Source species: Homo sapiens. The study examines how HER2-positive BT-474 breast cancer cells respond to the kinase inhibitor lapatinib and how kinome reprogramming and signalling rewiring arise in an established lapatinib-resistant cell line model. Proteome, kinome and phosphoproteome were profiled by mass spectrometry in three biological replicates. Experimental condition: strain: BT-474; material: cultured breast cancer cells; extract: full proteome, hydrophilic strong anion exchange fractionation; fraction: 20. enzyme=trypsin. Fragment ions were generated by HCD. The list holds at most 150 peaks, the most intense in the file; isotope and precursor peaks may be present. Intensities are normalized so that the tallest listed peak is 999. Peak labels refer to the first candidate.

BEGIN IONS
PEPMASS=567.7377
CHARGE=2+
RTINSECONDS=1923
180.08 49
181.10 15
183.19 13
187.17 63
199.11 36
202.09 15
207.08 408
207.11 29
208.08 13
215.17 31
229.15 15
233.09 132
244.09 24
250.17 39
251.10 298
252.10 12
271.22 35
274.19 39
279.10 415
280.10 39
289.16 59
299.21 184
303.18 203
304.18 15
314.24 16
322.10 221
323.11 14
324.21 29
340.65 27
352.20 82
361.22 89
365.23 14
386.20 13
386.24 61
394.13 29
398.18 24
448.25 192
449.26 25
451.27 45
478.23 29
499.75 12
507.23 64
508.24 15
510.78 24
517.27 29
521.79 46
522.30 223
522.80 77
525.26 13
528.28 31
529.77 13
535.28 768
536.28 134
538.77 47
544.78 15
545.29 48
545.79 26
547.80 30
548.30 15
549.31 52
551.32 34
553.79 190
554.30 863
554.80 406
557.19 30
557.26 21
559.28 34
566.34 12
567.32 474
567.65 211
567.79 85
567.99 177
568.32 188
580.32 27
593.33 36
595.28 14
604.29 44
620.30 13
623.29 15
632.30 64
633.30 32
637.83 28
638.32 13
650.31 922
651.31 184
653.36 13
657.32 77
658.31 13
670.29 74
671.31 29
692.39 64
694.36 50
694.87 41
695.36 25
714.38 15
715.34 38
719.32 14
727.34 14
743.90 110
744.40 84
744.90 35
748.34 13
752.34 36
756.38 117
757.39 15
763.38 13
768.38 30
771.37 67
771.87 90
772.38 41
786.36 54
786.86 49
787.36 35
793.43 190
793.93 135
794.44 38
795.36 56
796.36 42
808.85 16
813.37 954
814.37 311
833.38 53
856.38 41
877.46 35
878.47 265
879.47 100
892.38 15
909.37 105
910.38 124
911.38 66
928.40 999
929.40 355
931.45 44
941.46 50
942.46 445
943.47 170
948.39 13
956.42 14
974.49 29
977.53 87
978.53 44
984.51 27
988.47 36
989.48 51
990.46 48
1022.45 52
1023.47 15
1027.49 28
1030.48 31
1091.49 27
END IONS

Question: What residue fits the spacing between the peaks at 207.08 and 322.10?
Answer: The interval measures 115.02 and matches aspartate (D), residue mass 115.03.

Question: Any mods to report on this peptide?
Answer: Yes. Modification list: carbamylation on the N-terminus.

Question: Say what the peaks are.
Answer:
274.19 → y2
361.22 → y3
448.25 → y4
535.28 → y5
650.31 → y6
813.37 → y7
928.40 → y8
207.08 → b1
322.10 → b2
517.27 → y5-H2O
632.30 → y6-H2O
795.36 → y7-H2O
398.18 → y7-H2O^2+
910.38 → y8-H2O
251.10 → internal-DY-CO
279.10 → internal-DY
394.13 → internal-DYD
208.08 → b1 isotope
252.10 → internal-DY-CO isotope
280.10 → internal-DY isotope
323.11 → b2 isotope
449.26 → y4 isotope
536.28 → y5 isotope
633.30 → y6-H2O isotope
651.31 → y6 isotope
796.36 → y7-H2O isotope
814.37 → y7 isotope
911.38 → y8-H2O isotope
929.40 → y8 isotope

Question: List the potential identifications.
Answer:
1) [Carbamyl]-YDYDSSSVR: 0.99

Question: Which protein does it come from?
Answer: Protein Niban 2 (NIBAN2, Q96TA1), residues 480 to 488.

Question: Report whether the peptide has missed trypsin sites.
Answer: It has none.

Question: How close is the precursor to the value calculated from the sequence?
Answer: Computed m/z 567.7385, giving -1.5 ppm error.